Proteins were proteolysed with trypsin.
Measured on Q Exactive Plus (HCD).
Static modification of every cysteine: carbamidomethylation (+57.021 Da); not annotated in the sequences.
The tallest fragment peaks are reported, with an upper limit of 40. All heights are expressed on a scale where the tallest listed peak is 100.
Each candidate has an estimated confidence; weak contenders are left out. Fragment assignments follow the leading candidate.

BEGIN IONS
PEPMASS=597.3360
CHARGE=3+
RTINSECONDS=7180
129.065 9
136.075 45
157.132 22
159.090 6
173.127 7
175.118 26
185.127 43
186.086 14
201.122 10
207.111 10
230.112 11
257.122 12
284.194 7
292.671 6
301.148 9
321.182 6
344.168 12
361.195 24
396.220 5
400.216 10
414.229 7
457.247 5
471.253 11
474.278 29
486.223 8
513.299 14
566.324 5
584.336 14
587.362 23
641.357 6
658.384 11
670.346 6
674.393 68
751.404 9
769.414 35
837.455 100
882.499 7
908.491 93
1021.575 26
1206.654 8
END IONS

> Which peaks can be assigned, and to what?
y1 +R	175.12
y2 +W	361.20
y3 +L	474.28
y4 +L	587.36
y5 +S	674.39
y6 +Y	837.46
y7 +A	908.49
y8 +I	1021.58
y10 +GQ	1206.65
b2 +IA	185.13
b3 +V	284.19
b6 +TGA	513.30
b7 +A	584.34
b8 +G	641.36
b9 +Q	769.41
b10 +I	882.50
y2-NH3	344.17
y3-NH3	457.25
b7-H2O	566.32
b9-H2O	751.40
a2	157.13
int GA	129.07
int VT-CO	173.13
int GQ	186.09
int VT	201.12
int TGA	230.11
int AGQ	257.12
int TGAA	301.15
immonium Y	136.08
immonium W	159.09

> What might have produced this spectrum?
1. IAVTGAAGQIAYSLLWR (99%)

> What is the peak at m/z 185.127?
What appears at m/z 185.127 is b2, namely the first 2 residues (IA), charge 1+.